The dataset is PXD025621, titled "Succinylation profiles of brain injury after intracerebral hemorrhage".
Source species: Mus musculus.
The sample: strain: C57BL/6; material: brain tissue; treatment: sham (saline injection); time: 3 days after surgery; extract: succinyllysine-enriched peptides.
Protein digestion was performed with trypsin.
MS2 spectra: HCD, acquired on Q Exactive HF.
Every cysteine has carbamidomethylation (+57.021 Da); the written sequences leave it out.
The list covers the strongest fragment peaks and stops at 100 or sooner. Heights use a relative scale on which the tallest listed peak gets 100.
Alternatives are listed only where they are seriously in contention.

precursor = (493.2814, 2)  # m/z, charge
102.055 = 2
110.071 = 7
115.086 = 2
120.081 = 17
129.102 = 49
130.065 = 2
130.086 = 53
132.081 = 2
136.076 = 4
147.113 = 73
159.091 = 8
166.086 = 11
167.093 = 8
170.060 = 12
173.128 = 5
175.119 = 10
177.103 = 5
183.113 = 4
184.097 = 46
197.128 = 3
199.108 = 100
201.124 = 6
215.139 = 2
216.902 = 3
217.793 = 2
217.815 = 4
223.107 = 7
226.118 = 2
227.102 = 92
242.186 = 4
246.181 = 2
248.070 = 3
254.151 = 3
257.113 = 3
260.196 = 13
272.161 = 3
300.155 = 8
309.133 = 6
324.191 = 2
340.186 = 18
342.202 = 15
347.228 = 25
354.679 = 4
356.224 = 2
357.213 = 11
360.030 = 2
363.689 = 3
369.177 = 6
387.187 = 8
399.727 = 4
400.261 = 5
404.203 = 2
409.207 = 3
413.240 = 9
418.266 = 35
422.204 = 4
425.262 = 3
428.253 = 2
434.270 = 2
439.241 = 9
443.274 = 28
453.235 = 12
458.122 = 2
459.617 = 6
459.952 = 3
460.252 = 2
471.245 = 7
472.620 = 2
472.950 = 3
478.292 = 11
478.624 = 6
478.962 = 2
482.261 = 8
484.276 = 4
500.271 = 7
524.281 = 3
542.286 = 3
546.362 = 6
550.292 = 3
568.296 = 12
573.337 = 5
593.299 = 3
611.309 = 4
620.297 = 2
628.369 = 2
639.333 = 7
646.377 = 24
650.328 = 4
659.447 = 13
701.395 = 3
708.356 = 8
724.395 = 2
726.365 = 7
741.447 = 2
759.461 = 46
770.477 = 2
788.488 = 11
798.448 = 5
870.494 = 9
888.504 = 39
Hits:
1. PELK[Succinyl]ASIK - good
Mods: succinylation on K4 | Theoretical neutral mass: 984.5492 Da | Precursor mass error: -0.9 ppm | Explained intensity: 66% | Bond coverage: 7 of 7 | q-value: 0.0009 | Measured neutral mass: 984.548 Da | Specificity: one end was not made by the enzyme | Order not fixed by the main ion series: none
Ions assigned:
ion	m/z
y1	147.11
y2	260.20
y3	347.23
y4	418.27
y5	646.38
y6	759.46
y7	888.50
b2	227.10
b3	340.19
b4	568.30
b5	639.33
b6	726.37
b6++	363.69
y1-H2O	129.10
y1-NH3	130.09
y2-H2O	242.19
y4-NH3++	201.12
y5-H2O	628.37
y6-H2O	741.45
y7-H2O	870.49
b4-H2O	550.29
b6-H2O	708.36
b6-H2O++	354.68
a2	199.11
precursor-H2O++	484.28
internal-ASI-H2O	254.15
internal-ASI	272.16
internal-K[Succinyl]A	300.16
internal-LK[Succinyl]	342.20
internal-K[Succinyl]AS-H2O	369.18
internal-K[Succinyl]AS	387.19
internal-LK[Succinyl]A	413.24
internal-ELK[Succinyl]-H2O	453.24
internal-ELK[Succinyl]	471.25
internal-LK[Succinyl]AS	500.27
internal-ELK[Succinyl]A	542.29
imm E	102.06